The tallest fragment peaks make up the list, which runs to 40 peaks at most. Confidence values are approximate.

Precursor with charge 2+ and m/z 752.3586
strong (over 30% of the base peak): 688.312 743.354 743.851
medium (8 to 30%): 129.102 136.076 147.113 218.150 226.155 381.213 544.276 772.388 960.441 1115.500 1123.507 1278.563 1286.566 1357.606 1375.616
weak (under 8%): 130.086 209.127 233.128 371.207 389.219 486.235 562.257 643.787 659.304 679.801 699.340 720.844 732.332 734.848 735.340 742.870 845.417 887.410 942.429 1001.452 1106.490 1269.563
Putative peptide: KPYNNDIDYYAK
Chance of being right: 0.99
Bonds covered: 11 of 11
Neutral mass: 1502.703 Da
Annotated peaks: p-17^2 at 743.851; p-18^2 at 743.354; y(11)^2 at 688.312; b(8) at 960.441; y(4) at 544.276; y(11) at 1375.616; y(2) at 218.150; y(10) at 1278.563; b(9) at 1123.507; y(1)-18 at 129.102; immonium Y at 136.076; b(2) at 226.155; b(10) at 1286.566; y(1) at 147.113; b(11) at 1357.606; y(9) at 1115.500; y(6) at 772.388; y(3) at 381.213; b(6) at 732.332; y(5) at 659.304; y(1)-17 at 130.086; b(3) at 389.219; y(8) at 1001.452; y(7) at 887.410; b(8)-18 at 942.429; b(3)-18 at 371.207; y(11)-17^2 at 679.801; b(10)^2 at 643.787; b(2)-17 at 209.127; b(7) at 845.417; b(4)-17 at 486.235; b(9)^2 at 562.257

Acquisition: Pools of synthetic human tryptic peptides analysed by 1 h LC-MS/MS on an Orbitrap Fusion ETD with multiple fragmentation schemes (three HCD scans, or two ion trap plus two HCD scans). The experiment used HCD for fragmentation. Material: synthetic peptides.